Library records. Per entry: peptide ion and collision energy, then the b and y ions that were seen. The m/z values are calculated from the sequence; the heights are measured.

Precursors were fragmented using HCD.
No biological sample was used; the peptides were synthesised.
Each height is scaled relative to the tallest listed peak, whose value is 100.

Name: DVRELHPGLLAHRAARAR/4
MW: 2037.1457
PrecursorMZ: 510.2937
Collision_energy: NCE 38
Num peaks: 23
175.12 29 y1
215.10 5 b2
246.16 4 y2
272.67 2 y5(2+)
350.72 3 y6(2+)
371.20 8 b3
375.70 13 b6(2+)
378.90 3 y10(3+)
397.91 2 y11(3+)
419.25 6 y7(2+)
430.26 100 y12(3+)
452.74 6 b8(2+)
454.77 13 y8(2+)
500.25 32 b4
509.28 4 b9(2+)
511.31 20 y9(2+)
544.33 5 y5
567.85 22 y10(2+)
596.36 66 y11(2+)
598.34 2 b16(3+)
613.33 56 b5
644.89 72 y12(2+)
750.39 48 b6

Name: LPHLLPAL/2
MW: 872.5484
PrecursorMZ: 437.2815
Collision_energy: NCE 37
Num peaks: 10
132.10 63 y1
203.14 11 y2
211.14 7 b2
231.15 2 b4(2+)
300.19 20 y3
348.20 84 b3
461.29 100 b4
574.37 49 b5
671.42 2 b6
742.46 3 b7

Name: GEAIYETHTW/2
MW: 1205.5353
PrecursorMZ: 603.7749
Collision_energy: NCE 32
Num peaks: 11
187.07 90 b2
205.10 38 y1
258.11 100 b3
306.14 6 y2
371.19 6 b4
443.20 24 y3
544.25 21 y4
673.29 16 y5
836.36 71 y6
949.44 19 y7
1020.48 11 y8

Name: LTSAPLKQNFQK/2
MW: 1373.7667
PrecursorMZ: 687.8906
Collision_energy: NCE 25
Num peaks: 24
147.11 16 y1
215.14 19 b2
275.17 9 y2
302.17 7 b3
373.21 10 b4
422.24 3 y3
501.79 43 y8(2+)
536.28 6 y4
537.31 18 y9(2+)
550.81 3 b10(2+)
580.82 65 y10(2+)
583.34 4 b6
614.84 3 b11(2+)
631.35 35 y11(2+)
664.34 11 y5
792.44 10 y6
839.50 4 b8
905.52 6 y7
953.54 5 b9
1002.57 100 y8
1073.61 7 y9
1100.61 13 b10
1160.64 24 y10
1228.67 11 b11

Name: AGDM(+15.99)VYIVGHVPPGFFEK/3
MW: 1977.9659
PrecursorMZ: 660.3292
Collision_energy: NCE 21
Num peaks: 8
411.21 33 y7(2+)
530.25 50 b10(2+)
579.78 50 b11(2+)
607.32 17 y11(2+)
663.86 17 y12(2+)
745.40 83 y13(2+)
794.93 50 y14(2+)
821.42 100 y7

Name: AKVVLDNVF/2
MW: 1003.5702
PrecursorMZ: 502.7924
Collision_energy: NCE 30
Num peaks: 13
166.09 100 y1
200.14 12 b2
265.15 8 y2
299.21 9 b3
313.70 2 b6(2+)
370.72 3 b7(2+)
379.20 2 y3
398.28 17 b4
420.25 1 b8(2+)
511.36 13 b5
626.39 15 b6
740.43 54 b7
839.50 25 b8

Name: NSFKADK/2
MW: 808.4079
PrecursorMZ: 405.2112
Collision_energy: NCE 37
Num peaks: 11
147.11 54 y1
202.08 19 b2
262.14 45 y2
304.67 7 y5(2+)
333.18 100 y3
348.19 11 y6(2+)
349.15 8 b3
461.27 45 y4
548.28 2 b5
608.34 37 y5
695.37 36 y6

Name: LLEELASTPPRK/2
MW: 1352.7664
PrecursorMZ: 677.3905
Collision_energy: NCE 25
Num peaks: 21
147.11 11 y1
227.18 42 b2
303.21 2 y2
343.20 2 y6(2+)
356.22 17 b3
400.27 5 y3
435.26 3 y8(2+)
485.26 35 b4
497.32 100 y4
499.79 9 y9(2+)
564.31 45 y10(2+)
598.37 25 y5
620.85 17 y11(2+)
669.38 15 b6
685.40 83 y6
756.44 84 y7
857.46 4 b8
869.52 31 y8
998.56 22 y9
1127.61 35 y10
1207.67 2 b11

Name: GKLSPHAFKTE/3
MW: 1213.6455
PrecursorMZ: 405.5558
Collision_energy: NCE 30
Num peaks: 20
148.06 61 y1
186.12 35 b2
249.11 24 y2
299.21 8 b3
310.68 19 b6(2+)
346.20 5 b7(2+)
366.69 80 y6(2+)
377.20 22 y3
386.24 8 b4
415.21 100 y7(2+)
419.73 6 b8(2+)
458.73 22 y8(2+)
483.29 6 b5
483.78 4 b9(2+)
515.27 31 y9(2+)
524.27 15 y4
595.31 38 y5
732.37 15 y6
829.42 14 y7
916.45 4 y8

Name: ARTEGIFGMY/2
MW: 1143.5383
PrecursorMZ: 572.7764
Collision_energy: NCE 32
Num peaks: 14
182.08 50 y1
228.15 1 b2
313.12 12 y2
329.19 2 b3
370.14 2 y3
388.21 1 b7(2+)
416.72 2 b8(2+)
458.24 7 b4
515.26 8 b5
517.21 2 y4
628.34 32 b6
775.41 19 b7
832.43 100 b8
963.47 39 b9